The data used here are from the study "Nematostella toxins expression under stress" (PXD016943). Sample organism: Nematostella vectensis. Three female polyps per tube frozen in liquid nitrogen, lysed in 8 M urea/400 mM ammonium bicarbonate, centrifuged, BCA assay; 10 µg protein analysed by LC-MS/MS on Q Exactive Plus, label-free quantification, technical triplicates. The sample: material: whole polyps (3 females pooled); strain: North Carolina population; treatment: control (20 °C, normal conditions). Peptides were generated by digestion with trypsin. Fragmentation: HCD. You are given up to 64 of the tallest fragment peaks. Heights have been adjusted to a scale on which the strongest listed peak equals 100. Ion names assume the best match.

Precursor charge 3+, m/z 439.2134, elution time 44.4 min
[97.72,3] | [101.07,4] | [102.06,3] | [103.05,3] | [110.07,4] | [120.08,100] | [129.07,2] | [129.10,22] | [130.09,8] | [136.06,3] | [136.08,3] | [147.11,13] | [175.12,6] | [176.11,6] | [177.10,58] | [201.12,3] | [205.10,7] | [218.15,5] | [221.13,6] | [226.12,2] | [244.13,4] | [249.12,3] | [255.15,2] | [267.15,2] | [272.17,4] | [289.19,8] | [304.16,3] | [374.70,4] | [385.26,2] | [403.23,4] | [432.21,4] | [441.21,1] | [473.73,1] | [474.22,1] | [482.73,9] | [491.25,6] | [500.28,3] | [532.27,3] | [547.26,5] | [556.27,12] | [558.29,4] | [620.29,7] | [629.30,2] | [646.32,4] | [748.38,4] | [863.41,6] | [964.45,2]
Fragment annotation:
147.11 → y_1
218.15 → y_2
289.19 → y_3
491.25 → y_5
620.29 → y_6
748.38 → y_7
374.70 → y_7++
863.41 → y_8
432.21 → y_8++
964.45 → y_9
482.73 → y_9++
556.27 → y_10++
205.10 → b_2
129.10 → y_1-H2O
130.09 → y_1-NH3
201.12 → y_2-NH3
474.22 → y_5-NH3
473.73 → y_9-H2O++
547.26 → y_10-H2O++
177.10 → a_2
221.13 → internal-FT-CO
244.13 → internal-DK
249.12 → internal-FT
102.06 → imm E
120.08 → imm F
Match: GFFTDKESDAAK
Probability: 99%
Alternatives: n/a
Modifications: none; Elemental formula: C58H86N14O21; Calculated mass: 1314.6092 Da; Bond coverage: 9 of 11; From protein: Protein disulfide-isomerase (NEMVEDRAFT_v1g118540, A7SHH5); Observed mass: 1314.618 Da; Cleavage: one end was not made by the enzyme; Order not shown by the fragments: G1-F2, S8-D9